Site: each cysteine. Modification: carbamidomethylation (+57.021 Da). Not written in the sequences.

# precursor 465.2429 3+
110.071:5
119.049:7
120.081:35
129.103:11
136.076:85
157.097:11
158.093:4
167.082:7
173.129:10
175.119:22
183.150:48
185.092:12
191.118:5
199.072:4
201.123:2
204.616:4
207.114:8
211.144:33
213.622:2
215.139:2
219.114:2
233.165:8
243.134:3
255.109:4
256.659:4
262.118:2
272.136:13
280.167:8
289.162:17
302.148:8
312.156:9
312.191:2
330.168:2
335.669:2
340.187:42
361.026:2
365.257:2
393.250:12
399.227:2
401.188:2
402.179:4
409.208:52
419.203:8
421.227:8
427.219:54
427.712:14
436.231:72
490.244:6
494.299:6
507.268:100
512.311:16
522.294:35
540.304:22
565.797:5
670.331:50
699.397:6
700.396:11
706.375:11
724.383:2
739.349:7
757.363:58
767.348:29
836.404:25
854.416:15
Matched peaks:
y1	175.119
y2	289.162
y3	436.231
y4	507.268
y5	670.331
y5^2+	335.669
y6	757.363
y7	854.416
y7^2+	427.712
b2	211.144
b3	340.187
b4	427.219
b5	540.304
b7	724.383
y1-17	158.093
y2-17	272.136
y3-17	419.203
y4-17	490.244
y6-18	739.349
y7-18	836.404
b4-18	409.208
b5-18	522.294
b7-18	706.375
a2	183.150
a3	312.191
a4	399.227
a5	512.311
int(PS-28)	157.097
int(PS-18)	167.082
int(SI-28)	173.129
int(PS)	185.092
int(AF-28)	191.118
int(SI)	201.123
int(IE-28)	215.139
int(AF)	219.114
int(IE)	243.134
int(FN)	262.118
int(IES-18)	312.156
int(IES)	330.168
Imm-F	120.081
Imm-Y	136.076
Proposed peptide: PIESIPSYAFNR
Chance of being right: 99%
Runners-up: -
Formula: C64H96N16O19
Calculated monoisotopic mass: 1392.7038 Da

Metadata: The sample analysed here came from Homo sapiens. The technique used to fragment the peptides was HCD.